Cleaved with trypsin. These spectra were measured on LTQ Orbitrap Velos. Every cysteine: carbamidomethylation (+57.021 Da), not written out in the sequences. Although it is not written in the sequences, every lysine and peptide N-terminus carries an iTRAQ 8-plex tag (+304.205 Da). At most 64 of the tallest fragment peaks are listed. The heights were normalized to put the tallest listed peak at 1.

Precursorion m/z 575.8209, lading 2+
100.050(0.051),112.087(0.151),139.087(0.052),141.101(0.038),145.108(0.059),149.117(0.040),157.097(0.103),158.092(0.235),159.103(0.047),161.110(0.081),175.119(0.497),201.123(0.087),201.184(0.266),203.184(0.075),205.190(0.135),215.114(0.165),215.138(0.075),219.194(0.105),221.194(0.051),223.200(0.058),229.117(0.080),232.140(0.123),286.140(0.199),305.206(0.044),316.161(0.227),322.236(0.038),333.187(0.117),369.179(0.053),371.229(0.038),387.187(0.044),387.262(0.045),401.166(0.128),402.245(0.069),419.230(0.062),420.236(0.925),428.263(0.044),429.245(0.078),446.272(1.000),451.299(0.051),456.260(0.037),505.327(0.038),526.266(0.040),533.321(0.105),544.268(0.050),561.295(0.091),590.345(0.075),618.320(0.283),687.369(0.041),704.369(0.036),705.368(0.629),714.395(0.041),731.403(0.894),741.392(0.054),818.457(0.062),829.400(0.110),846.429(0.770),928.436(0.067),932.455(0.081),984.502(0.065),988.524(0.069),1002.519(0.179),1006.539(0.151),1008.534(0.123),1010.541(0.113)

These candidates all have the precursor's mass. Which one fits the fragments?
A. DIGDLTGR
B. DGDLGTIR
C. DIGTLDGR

A

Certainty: 0.99
Peak identities: 112.09 imm(R-NH3), 158.09 y1-NH3, 175.12 y1, 201.12 DL-CO internal, 215.11 y2-NH3, 215.14 LT internal, 229.12 DL internal, 232.14 y2, 286.14 IGD internal, 316.16 y3-NH3, 333.19 y3, 387.19 GDLT internal, 420.24 b1, 428.26 y4-H2O, 429.25 y4-NH3, 446.27 y4, 505.33 a2, 533.32 b2, 544.27 y5-NH3, 561.30 y5, 590.35 b3, 618.32 y6, 687.37 b4-H2O, 705.37 b4, 731.40 y7, 818.46 b5